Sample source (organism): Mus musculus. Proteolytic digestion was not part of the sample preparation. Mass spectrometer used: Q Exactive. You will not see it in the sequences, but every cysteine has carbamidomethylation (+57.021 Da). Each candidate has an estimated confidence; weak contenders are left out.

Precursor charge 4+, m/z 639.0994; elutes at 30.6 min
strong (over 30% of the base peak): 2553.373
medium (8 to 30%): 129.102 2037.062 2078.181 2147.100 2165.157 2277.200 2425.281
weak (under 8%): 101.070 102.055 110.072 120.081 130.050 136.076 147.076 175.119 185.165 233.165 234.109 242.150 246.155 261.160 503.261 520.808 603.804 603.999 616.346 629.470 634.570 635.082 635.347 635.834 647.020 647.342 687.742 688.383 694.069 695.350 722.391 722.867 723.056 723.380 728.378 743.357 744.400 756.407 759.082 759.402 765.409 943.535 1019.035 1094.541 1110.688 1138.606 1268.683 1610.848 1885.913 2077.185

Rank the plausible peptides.
KFLQPGSQRKPPMDAKQIQEAR
Confidence: 99%

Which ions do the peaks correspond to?
101.070	imm(Q)
102.055	imm(E)
120.081	imm(F)
175.119	y1
246.155	y2
503.261	y4
603.999	b16³⁺
616.346	y5
647.342	y17³⁺
722.391	y19³⁺
744.400	y6
756.407	y13²⁺
943.535	y8
1019.035	y18²⁺
1610.848	b14
2037.062	y18
2147.100	y19-H2O
2165.157	y19
2425.281	y21
2553.373	precursor

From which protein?
Glutathione S-transferase A1 (Gsta1, P13745), residues 196 to 217 (not unique: other genes encoding it, 1).

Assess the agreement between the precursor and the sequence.
Since the calculated m/z is 639.0984, the error works out to +1.5 ppm.